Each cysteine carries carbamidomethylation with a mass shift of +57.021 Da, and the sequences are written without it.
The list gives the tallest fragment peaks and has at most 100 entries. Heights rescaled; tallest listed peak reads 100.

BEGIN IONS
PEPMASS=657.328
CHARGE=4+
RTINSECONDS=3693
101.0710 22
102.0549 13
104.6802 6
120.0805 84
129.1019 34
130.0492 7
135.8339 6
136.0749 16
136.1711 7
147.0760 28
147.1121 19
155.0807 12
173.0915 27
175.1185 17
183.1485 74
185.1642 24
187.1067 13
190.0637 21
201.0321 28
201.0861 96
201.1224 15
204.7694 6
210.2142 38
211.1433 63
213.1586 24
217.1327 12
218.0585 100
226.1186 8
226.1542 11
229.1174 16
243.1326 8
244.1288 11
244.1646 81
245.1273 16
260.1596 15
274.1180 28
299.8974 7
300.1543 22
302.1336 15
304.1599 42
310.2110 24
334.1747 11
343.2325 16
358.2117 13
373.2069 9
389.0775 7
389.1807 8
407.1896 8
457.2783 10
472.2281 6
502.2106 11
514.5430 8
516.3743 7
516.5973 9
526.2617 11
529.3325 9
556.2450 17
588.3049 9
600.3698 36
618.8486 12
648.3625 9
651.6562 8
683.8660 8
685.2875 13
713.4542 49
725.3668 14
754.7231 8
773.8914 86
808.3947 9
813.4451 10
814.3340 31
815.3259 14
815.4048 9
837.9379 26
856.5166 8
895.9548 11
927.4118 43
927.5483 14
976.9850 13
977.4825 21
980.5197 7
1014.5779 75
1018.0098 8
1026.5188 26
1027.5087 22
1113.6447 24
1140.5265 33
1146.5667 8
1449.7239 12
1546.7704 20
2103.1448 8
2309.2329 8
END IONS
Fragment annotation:
mz,ion
102.0549,immonium E
120.0805,immonium F
136.0749,immonium Y
175.1185,y1
190.0637,a2
218.0585,b2
304.1599,y2
310.2110,internal PIV
358.2117,internal FPI
407.1896,internal YDK
457.2783,internal FPIV
556.2450,y4
651.6562,y16^3+
685.2875,y5
725.3668,y12^2+
754.7231,y19^3+
773.8914,y13^2+
814.3340,y6
837.9379,y14^2+
927.4118,y7
976.9850,y16^2+
977.4825,y16^2+ isotope
1018.0098,y17-NH3^2+
1026.5188,y17^2+
1027.5087,b18-NH3^2+
1140.5265,y9
1449.7239,y12
1546.7704,y13
Candidate: GCFPIVYDKPPLVNVLEEHDER (0.99)
Elemental formula: C118H180N30O36S | Theoretical neutral mass: 2625.2897 Da | Backbone bonds with an ion: 14 of 21 | Protein match: Pyruvate kinase (LOC116300021, A0A6P8I9C5) | Location: 466-487

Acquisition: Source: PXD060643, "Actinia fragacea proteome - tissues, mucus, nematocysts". The sample analysed here came from Actinia fragacea. Recorded for this sample: extract: SDT buffer protein extract, trypsin digest. Enzymatic digestion was performed using trypsin. Measurements were performed with Q Exactive HF as the instrument.